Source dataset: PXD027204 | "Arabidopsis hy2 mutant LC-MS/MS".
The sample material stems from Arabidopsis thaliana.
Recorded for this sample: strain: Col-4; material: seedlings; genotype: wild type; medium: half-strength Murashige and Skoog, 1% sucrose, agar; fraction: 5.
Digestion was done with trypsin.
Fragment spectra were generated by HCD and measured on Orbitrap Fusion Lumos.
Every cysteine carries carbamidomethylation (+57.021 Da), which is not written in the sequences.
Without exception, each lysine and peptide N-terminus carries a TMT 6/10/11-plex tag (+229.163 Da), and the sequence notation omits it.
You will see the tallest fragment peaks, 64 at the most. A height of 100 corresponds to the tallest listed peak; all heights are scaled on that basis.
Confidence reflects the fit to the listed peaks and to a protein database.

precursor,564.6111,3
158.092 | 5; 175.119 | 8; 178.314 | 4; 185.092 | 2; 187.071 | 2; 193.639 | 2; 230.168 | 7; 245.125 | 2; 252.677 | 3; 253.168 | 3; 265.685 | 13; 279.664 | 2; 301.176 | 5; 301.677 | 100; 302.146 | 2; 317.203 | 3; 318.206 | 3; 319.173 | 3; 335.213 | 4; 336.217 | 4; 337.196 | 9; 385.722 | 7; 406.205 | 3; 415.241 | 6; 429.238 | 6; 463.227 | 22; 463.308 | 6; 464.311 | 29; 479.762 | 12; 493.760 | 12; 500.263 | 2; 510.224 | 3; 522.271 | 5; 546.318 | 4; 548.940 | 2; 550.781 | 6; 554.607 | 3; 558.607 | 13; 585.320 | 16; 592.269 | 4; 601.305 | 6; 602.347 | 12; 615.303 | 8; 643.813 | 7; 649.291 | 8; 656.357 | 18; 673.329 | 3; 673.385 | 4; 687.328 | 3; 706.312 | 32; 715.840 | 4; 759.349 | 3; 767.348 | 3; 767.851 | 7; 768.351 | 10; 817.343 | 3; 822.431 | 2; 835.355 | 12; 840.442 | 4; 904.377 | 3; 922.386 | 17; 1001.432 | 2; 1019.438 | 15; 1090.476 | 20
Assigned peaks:
| m/z | ion |
|---|---|
| 175.119 | y1 |
| 319.173 | y3 |
| 406.205 | y4 |
| 463.227 | y5 |
| 592.269 | y6 |
| 649.291 | y7 |
| 706.312 | y8 |
| 835.355 | y9 |
| 922.386 | y10 |
| 1019.438 | y11 |
| 510.224 | y11^2 |
| 1090.476 | y12 |
| 193.639 | b1^2 |
| 602.347 | b3 |
| 301.677 | b3^2 |
| 673.385 | b4 |
| 337.196 | b4^2 |
| 385.722 | b5^2 |
| 429.238 | b6^2 |
| 493.760 | b7^2 |
| 522.271 | b8^2 |
| 550.781 | b9^2 |
| 615.303 | b10^2 |
| 643.813 | b11^2 |
| 687.328 | b12^2 |
| 715.840 | b13^2 |
| 759.349 | b14^2 |
| 158.092 | y1-NH3 |
| 245.125 | y2-NH3 |
| 302.146 | y3-NH3 |
| 817.343 | y9-H2O |
| 904.377 | y10-H2O |
| 1001.432 | y11-H2O |
| 585.320 | b3-NH3 |
| 656.357 | b4-NH3 |
| 840.442 | b6-NH3 |
| 558.607 | prec-H2O^3 |
| 185.092 | internal PS |
| 187.071 | internal DA |
| 230.168 | tag ion |
What it could be: {"RTDAPSEGGEGSGSR": "almost certain"}
Modified residues: only the fixed ones
Monoisotopic mass: 1690.8073 Da
Explained intensity: 75%
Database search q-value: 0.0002
Neutral mass: 1690.811 Da
Order taken from the database: T2-D3